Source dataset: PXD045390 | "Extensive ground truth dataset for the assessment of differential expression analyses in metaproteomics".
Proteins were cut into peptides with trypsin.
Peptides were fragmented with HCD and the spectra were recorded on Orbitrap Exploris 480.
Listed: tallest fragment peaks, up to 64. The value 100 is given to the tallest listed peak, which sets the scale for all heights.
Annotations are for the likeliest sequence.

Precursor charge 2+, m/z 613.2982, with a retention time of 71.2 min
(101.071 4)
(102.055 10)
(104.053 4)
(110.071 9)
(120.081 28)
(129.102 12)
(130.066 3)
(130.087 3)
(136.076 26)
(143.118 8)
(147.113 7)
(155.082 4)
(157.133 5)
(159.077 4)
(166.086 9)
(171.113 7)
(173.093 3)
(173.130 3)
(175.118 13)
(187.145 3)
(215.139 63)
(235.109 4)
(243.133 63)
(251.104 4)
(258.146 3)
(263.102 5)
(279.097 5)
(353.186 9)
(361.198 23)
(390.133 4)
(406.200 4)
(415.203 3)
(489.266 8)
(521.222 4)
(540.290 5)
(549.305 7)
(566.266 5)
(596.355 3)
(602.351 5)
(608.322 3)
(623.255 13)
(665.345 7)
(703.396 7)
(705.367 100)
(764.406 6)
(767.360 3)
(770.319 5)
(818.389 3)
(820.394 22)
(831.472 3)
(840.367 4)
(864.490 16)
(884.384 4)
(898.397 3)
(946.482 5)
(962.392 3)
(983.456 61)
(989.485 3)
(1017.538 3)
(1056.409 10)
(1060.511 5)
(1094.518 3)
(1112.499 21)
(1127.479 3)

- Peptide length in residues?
  The peptide is 10 residues long.

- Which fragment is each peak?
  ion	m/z
y1+ +F	166.086
y6+	705.367
y6++	353.186
y7+ +D	820.394
y8+ +Y	983.456
y9+ +E	1112.499
b2+ +IE	243.133
b3+ +Y	406.200
b4+ +D	521.222
b9+	1060.511
a2+	215.139
internal TA-H2O	155.082
internal TA	173.093
internal YD-CO	251.104
internal YD	279.097
internal PNRTA	540.290
E immonium	102.055
F immonium	120.081
Y immonium	136.076

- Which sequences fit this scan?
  {"IEYDPNRTAF": 0.99}

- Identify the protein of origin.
  Large ribosomal subunit protein uL2 (rplB, Q1MID8, Rhizobium johnstonii), residues 81 to 90 (not unique: other genes encoding it, 1).

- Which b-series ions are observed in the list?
  b2, b3, b4 and b9.

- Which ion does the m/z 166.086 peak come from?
  m/z 166.086 is identified as y1+, representing the last residue (F), charge 1+.